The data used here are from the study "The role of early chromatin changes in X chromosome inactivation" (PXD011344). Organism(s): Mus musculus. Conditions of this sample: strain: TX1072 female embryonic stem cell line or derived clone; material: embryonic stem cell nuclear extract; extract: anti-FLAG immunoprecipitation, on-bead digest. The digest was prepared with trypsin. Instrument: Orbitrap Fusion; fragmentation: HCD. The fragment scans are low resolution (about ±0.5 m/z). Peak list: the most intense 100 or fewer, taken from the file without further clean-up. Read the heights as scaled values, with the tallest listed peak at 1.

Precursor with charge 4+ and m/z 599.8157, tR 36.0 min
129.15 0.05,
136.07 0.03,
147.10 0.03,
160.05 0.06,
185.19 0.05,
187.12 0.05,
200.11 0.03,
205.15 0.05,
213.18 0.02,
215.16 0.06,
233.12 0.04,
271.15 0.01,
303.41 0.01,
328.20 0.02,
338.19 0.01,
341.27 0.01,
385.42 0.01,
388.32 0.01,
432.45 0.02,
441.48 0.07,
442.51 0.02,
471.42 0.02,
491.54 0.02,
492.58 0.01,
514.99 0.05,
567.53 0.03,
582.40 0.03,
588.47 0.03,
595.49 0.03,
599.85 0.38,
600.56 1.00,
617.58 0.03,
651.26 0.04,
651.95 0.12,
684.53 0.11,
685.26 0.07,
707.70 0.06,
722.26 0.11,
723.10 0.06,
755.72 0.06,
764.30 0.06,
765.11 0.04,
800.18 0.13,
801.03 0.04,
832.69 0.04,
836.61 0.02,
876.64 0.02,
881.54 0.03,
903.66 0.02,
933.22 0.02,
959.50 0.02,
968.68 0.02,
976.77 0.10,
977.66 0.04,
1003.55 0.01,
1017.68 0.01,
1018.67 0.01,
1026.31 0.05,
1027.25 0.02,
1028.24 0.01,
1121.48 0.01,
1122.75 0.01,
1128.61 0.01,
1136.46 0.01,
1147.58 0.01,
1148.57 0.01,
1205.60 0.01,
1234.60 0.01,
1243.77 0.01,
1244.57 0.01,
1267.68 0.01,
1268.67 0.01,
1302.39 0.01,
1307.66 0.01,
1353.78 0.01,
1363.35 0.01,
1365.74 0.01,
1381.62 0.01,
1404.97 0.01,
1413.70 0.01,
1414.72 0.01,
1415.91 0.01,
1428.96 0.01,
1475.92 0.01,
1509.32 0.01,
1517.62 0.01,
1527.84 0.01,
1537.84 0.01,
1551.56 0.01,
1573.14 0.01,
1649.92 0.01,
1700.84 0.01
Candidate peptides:
1) MTLVSNSHLGLFHQDKEAGAIK, 0.99
Mods: none | Calculated mass: 2395.2318 Da | Precursor error: +0.8 ppm | Backbone bonds with an ion: 13 of 21 | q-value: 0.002 | Protein: Pleckstrin homology domain containing, family G (with RhoGef domain) member 1 (Plekhg1, A0A5F8MPP0) | Position in protein: 107-128
Assignments: y19+++ (684.53), y20+++ (722.26), y18++ (976.77), y13++ (707.70), b2-H2O+ (215.16), y14++ (764.30), y1-H2O+ (129.15), a2+ (205.15), y19++ (1026.31), b2+ (233.12), y15++ (832.69), b12++ (651.26), y1+ (147.10), y6+ (588.47), prec-H2O++++ (595.49), y17++ (933.22), b3-H2O+ (328.20), y9+ (959.50), y4+ (388.32), y11+ (1243.77), b11-NH3+ (1136.46), y13+ (1413.70), y13+ isotope (1414.72)